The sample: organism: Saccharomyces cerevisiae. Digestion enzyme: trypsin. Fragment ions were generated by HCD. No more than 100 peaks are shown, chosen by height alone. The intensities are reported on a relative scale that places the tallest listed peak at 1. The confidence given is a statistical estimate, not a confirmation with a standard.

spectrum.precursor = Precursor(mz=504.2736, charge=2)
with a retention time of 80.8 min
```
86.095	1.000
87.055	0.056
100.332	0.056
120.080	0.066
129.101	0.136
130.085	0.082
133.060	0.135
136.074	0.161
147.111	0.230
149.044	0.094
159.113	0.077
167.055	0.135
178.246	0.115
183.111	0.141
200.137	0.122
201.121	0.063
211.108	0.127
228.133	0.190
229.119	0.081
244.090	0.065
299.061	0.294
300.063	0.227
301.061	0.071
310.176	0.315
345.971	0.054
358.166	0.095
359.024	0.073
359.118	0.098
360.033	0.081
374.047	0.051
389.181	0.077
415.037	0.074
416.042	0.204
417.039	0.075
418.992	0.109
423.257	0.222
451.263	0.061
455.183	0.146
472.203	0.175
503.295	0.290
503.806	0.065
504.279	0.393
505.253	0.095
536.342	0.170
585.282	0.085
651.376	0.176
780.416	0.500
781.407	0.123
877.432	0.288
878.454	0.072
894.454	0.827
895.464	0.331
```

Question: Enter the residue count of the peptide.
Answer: 8 residues long.

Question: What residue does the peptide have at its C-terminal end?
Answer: K, that is, lysine.

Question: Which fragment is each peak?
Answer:
147.111	y1
310.176	y2
423.257	y3
536.342	y4
359.118	b3
472.203	b4
585.282	b5
129.101	y1-H2O
130.085	y1-NH3
455.183	b4-NH3
86.095	imm(L/I)
87.055	imm(N)
136.074	imm(Y)

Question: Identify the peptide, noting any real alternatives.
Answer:
1. DNELLIYK (99%)

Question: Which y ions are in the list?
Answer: y1, y2, y3 and y4.